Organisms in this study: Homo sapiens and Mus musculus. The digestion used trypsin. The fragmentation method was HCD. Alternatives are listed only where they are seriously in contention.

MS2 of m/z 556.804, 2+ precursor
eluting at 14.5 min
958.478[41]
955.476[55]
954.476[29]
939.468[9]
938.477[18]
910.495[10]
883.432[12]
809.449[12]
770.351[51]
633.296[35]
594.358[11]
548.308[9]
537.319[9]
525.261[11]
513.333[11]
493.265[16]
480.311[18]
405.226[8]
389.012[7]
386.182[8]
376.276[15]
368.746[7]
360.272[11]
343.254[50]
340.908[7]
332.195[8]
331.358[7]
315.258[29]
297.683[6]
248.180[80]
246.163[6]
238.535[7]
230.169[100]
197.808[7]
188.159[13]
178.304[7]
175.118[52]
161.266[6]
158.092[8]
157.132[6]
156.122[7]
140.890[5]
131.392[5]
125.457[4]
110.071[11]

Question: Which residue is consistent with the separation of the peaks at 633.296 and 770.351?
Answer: Observed 137.055, residue mass 137.059, matched to histidine (H).

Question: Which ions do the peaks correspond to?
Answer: 230.169 intact tag; 175.118 y1; 770.351 y7; 343.254 b1; 633.296 y6; 315.258 a1; 480.311 b2; 938.477 b7; 809.449 b6; 110.071 imm H; 594.358 b4; 910.495 a7; 405.226 b6++; 332.195 b5-H2O++; 158.092 y1-NH3; 297.683 b4++

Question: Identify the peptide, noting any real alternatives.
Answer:
- [TMT6plex]-LHGGSQER [90%]

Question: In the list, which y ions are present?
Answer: y1, y6 and y7.

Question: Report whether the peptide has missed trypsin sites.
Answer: Missed cleavages: none.

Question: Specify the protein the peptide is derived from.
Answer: Protein arginine methyltransferase NDUFAF7, mitochondrial (Ndufaf7, Q9CWG8, Mus musculus), residues 408 to 415.